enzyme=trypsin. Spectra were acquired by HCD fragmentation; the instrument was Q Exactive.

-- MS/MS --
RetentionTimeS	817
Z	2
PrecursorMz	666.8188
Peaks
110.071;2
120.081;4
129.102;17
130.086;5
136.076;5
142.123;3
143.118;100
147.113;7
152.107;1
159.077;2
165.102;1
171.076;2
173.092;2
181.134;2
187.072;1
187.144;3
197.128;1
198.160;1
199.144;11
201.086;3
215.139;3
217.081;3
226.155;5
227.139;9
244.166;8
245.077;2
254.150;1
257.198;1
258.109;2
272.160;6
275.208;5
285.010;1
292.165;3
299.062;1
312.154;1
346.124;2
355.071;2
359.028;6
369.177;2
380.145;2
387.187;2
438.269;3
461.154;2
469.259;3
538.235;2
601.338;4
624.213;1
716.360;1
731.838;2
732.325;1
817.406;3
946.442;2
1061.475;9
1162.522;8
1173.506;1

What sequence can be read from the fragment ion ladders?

At charge 2+, a precursor m/z of 666.8188 gives a neutral mass of 1331.623 Da.

y ladder from the C-terminus, baseline water + proton = 19.018:
y1 147.113: +128.095 = K
y2 275.208: +128.095 = K
y3 438.269: +163.061 = Y
y4 601.338: +163.069 = Y
y5 716.360: +115.022 = D
y6 817.406: +101.046 = T
y7 946.442: +129.036 = E
y8 1061.475: +115.033 = D
y9 1162.522: +101.047 = T
From the end of the y ladder to the whole peptide (MH+): 170.11 = L/I with the terminal +57.02

Here is the b series, read from the N-terminus and starting from a proton (1.007):
b? 272.160: +271.153 = a gap, left open
b? 387.187: +115.027 = D

Spectrum assigned to [+57.0215]-ITDETDYYKK (calc. 1331.625 Da). Note that the steps do not separate L from I.

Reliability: probable
Assignments: y1 at 147.113, y2 at 275.208, y3 at 438.269, y4 at 601.338, y5 at 716.360, y6 at 817.406, y7 at 946.442, y8 at 1061.475, y9 at 1162.522, b2 at 272.160, b3 at 387.187, y1-H2O at 129.102, y1-NH3 at 130.086, y2-H2O at 257.198, b2-H2O at 254.150, b3-H2O at 369.177, a1 at 143.118, a2 at 244.166, int. TD at 217.081, int. DE at 245.077, int. YK at 292.165, int. TDE at 346.124, int. TDY at 380.145, int. DETD at 461.154, Imm-Y at 136.076